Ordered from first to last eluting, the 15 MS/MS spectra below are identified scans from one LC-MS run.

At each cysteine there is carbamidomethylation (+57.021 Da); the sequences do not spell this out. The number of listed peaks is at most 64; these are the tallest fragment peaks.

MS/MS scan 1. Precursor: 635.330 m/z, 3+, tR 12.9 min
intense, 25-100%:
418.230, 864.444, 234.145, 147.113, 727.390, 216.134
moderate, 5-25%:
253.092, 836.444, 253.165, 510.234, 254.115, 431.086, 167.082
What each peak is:
147.113 → y1 +K
234.145 → y2 +S
418.230 → y4 +PS
727.390 → b7
864.444 → b8 +H
216.134 → y2-18
253.165 → b2-17
836.444 → a8
253.092 → int(HD)
ID: LRNANSAHHDSVALPSSK [90%]
Modifications: none | Molecular formula: C79H130N28O27 | Calculated mass: 1902.9660 Da | Explained intensity: 89% | Backbone bonds with an ion: 5 of 17

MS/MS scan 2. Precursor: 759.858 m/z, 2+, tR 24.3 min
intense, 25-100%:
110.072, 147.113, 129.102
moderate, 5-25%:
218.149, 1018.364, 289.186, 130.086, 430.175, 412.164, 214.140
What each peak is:
147.113 → y1 +K
218.149 → y2 +A
289.186 → y3 +A
430.175 → b3 +EYH
1018.364 → b8
129.102 → y1-18
130.086 → y1-17
412.164 → b3-18
110.072 → H immonium
ID: EYHQESDEIVAAK [90%]
Modifications: none | Molecular formula: C65H99N17O25 | Calculated mass: 1517.6998 Da | Explained intensity: 96% | Backbone bonds with an ion: 5 of 12

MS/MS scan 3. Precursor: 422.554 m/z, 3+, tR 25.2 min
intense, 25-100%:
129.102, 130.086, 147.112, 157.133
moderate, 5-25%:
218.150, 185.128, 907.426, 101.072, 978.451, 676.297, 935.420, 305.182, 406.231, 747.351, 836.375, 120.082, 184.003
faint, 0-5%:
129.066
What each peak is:
147.112 → y1 +K
218.150 → y2 +A
305.182 → y3 +S
406.231 → y4 +T
185.128 → b2 +LA
129.102 → y1-18
130.086 → y1-17
157.133 → a2
101.072 → int(AG-28)
129.066 → int(AG)
120.082 → F immonium
ID: LAGADRFETSAK [90%]
Modifications: none | Molecular formula: C54H88N16O19 | Calculated mass: 1264.6412 Da | Explained intensity: 88% | Backbone bonds with an ion: 5 of 11

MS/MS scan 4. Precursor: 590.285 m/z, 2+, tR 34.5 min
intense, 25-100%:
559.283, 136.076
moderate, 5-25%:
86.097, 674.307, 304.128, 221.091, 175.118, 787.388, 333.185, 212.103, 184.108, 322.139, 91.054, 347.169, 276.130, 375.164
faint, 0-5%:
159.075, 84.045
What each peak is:
175.118 → y1 +R
333.185 → y3 +SA
559.283 → y5 +PE
674.307 → y6 +D
787.388 → y7 +I
221.091 → b2 +YG
322.139 → b3 +T
304.128 → b3-18
375.164 → b4-18
159.075 → int(GT)
84.045 → E-18 immonium
86.097 → L/I immonium
136.076 → Y immonium
ID: YGTAIDPESAR [99%]
Modifications: none | Molecular formula: C50H78N14O19 | Calculated mass: 1178.5568 Da | Explained intensity: 90% | Backbone bonds with an ion: 7 of 10

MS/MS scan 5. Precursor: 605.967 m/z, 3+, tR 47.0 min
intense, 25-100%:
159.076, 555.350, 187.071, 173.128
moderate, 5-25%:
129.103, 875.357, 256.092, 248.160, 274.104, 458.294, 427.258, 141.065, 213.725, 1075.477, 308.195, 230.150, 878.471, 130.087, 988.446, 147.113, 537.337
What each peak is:
147.113 → y1 +K
248.160 → y2 +T
458.294 → y4 +PL
555.350 → y5 +P
878.471 → y8 +HAD
187.071 → b2 +DA
274.104 → b3 +S
1075.477 → b10
129.103 → y1-18
130.087 → y1-17
230.150 → y2-18
537.337 → y5-18
256.092 → b3-18
159.076 → a2
308.195 → int(PPL)
ID: DASLDELGHHADPPLTK [99%]
Modifications: none | Molecular formula: C78H122N22O28 | Calculated mass: 1814.8799 Da | Explained intensity: 82% | Backbone bonds with an ion: 8 of 16

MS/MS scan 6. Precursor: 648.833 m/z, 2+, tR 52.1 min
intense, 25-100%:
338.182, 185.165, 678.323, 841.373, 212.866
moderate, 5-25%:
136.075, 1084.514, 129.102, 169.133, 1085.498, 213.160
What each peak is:
338.182 → y2 +YR
678.323 → y6
841.373 → y7 +Y
1084.514 → y10 +SGV
213.160 → b2 +VL
185.165 → a2
136.075 → Y immonium
ID: VLSGVYPAGDYR [90%]
Modifications: none | Molecular formula: C59H89N15O18 | Calculated mass: 1295.6510 Da | Explained intensity: 79% | Backbone bonds with an ion: 4 of 11

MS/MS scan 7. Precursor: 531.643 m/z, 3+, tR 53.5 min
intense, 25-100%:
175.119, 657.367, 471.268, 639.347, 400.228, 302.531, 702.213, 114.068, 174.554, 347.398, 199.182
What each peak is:
175.119 → y1 +R
400.228 → y3 +PQ
471.268 → y4 +A
657.367 → y6 +SV
639.347 → b7
ID: KDVPAGALALSVAPQR [90%]
Modifications: none | Molecular formula: C70H121N21O21 | Calculated mass: 1591.9046 Da | Explained intensity: 63% | Backbone bonds with an ion: 5 of 15 | Protein match: Bifunctional protein GlmU (glmU, A0A4Y3QIE7)

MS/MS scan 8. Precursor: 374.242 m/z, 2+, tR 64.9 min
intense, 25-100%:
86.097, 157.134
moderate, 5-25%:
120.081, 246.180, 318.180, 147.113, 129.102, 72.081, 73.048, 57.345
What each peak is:
147.113 → y1 +K
246.180 → y2 +V
129.102 → y1-18
157.134 → a2
318.180 → int(IFG)
72.081 → V immonium
86.097 → L/I immonium
120.081 → F immonium
ID: AIFGLVK [85%]; else another sequence or form [15%]
Modifications: none | Molecular formula: C37H62N8O8 | Calculated mass: 746.4691 Da | Explained intensity: 96% | Backbone bonds with an ion: 2 of 6

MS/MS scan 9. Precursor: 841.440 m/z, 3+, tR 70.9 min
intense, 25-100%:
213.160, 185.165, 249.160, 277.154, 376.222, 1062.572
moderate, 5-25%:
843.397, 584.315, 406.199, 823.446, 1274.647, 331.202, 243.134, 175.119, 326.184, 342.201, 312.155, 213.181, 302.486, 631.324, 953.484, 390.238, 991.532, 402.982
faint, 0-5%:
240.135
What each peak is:
175.119 → y1 +R
584.315 → y6
823.446 → y9 +PAA
991.532 → y11 +PA
1062.572 → y12 +A
1274.647 → y14 +PD
213.160 → b2 +VI
376.222 → b3 +Y
326.184 → y3-17
185.165 → a2
240.135 → int(APA)
243.134 → int(LE)
249.160 → int(IY-28)
277.154 → int(IY)
312.155 → int(PDV)
390.238 → int(IYL)
406.199 → int(YLE)
631.324 → int(PDVYR)
ID: VIYLEPDVYRPDAPAPAAPGSPAR [90%]
Modifications: none | Molecular formula: C115H176N30O34 | Calculated mass: 2521.2965 Da | Explained intensity: 88% | Backbone bonds with an ion: 8 of 23

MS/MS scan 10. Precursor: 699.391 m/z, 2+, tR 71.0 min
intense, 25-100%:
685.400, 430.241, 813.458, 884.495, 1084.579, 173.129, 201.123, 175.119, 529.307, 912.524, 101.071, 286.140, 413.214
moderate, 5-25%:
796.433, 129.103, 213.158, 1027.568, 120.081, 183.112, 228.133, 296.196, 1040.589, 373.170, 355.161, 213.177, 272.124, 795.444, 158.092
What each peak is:
175.119 → y1 +R
430.241 → y4 +PAS
529.307 → y5 +V
685.400 → y7 +GV
813.458 → y8 +Q
912.524 → y9 +V
1084.579 → y11 +GD
201.123 → b2 +LS
158.092 → y1-17
413.214 → y4-17
795.444 → y8-18
796.433 → y8-17
183.112 → b2-18
296.196 → b3-18
173.129 → a2
228.133 → int(VQ)
272.124 → int(GDV)
286.140 → int(IGD)
373.170 → int(SIGD)
101.071 → Q immonium
ID: LSIGDVQGVVPASR [99%]
Modifications: none | Molecular formula: C60H104N18O20 | Calculated mass: 1396.7674 Da | Explained intensity: 85% | Backbone bonds with an ion: 8 of 13

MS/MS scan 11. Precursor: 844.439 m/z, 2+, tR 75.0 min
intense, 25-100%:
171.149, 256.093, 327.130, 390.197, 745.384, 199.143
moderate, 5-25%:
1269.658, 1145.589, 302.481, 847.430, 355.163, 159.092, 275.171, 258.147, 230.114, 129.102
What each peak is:
275.171 → y2 +QK
390.197 → y3 +D
745.384 → y7
1145.589 → y10 +WIT
199.143 → b2 +VV
129.102 → y1-18
258.147 → y2-17
171.149 → a2
230.114 → int(GTA)
159.092 → W immonium
ID: VVDGTAWITGANIDQK [90%]
Modifications: none | Molecular formula: C74H118N20O25 | Calculated mass: 1686.8577 Da | Explained intensity: 61% | Backbone bonds with an ion: 5 of 15 | Protein match: Proline--tRNA ligase (proS, A0A147F6R9)

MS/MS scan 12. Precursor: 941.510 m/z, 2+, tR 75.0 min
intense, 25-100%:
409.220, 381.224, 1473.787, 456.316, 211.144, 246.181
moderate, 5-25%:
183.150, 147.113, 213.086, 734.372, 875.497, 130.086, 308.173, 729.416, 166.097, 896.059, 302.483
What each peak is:
147.113 → y1 +K
246.181 → y2 +V
456.316 → y4 +PL
875.497 → y8
1473.787 → y14
409.220 → b4
734.372 → b7 +PDI
130.086 → y1-17
381.224 → a4
183.150 → int(PL-28)
211.144 → int(PL)
213.086 → int(PD)
308.173 → int(GIH)
ID: TGIHPDITTAFGNTPLVK [90%]
Modifications: none | Molecular formula: C85H136N22O26 | Calculated mass: 1880.9996 Da | Explained intensity: 93% | Backbone bonds with an ion: 6 of 17

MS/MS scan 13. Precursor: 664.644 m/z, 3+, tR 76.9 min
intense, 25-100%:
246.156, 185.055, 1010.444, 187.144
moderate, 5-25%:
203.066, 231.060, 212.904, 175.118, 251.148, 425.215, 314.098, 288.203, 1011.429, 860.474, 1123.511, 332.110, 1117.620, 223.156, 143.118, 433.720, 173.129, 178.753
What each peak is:
175.118 → y1 +R
246.156 → y2 +A
1010.444 → y8
1123.511 → y9 +I
231.060 → b2 +DD
332.110 → b3 +T
314.098 → b3-18
203.066 → a2
223.156 → int(IH-28)
251.148 → int(IH)
425.215 → int(SSIH)
ID: DDTLSSIHIEEYEVDAR [90%]
Modifications: none | Molecular formula: C84H130N22O34 | Calculated mass: 1990.9120 Da | Explained intensity: 61% | Backbone bonds with an ion: 6 of 16

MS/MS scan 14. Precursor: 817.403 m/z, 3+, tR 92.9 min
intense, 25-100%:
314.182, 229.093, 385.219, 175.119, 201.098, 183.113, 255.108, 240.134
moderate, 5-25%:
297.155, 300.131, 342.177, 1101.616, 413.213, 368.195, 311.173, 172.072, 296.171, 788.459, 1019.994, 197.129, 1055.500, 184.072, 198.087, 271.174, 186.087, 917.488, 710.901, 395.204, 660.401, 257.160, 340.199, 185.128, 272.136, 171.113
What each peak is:
175.119 → y1 +R
660.401 → y6
788.459 → y7 +Q
917.488 → y8 +E
1101.616 → y10 +AL
710.901 → y12^2 +YR
172.072 → b3 +GGG
229.093 → b4 +G
342.177 → b5 +L
413.213 → b6 +A
271.174 → y2-17
395.204 → b6-18
201.098 → a4
314.182 → a5
385.219 → a6
ID: GGGGLAGQSDDDYRALEQSLTALR [90%]
Modifications: none | Molecular formula: C101H164N32O39 | Calculated mass: 2449.1833 Da | Explained intensity: 61% | Backbone bonds with an ion: 10 of 23

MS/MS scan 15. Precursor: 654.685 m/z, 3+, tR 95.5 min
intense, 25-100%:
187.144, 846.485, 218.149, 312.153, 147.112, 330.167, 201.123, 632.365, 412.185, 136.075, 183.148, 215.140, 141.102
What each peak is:
147.112 → y1 +K
218.149 → y2 +A
632.365 → y6
846.485 → y8 +TI
201.123 → b2 +LS
330.167 → b3 +E
312.153 → b3-18
187.144 → int(TI-28)
215.140 → int(TI)
136.075 → Y immonium
ID: LSELYPAGGEVTISDLVAK [90%]
Modifications: none | Molecular formula: C88H144N20O30 | Calculated mass: 1961.0357 Da | Explained intensity: 81% | Backbone bonds with an ion: 6 of 18

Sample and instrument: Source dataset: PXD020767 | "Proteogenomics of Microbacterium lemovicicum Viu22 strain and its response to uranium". Species of origin: Microbacterium sp. LEw-1055. Conditions of this sample: strain: Viu22. Enzymatic digestion was performed using trypsin. Mass spectrometer used: Q Exactive HF.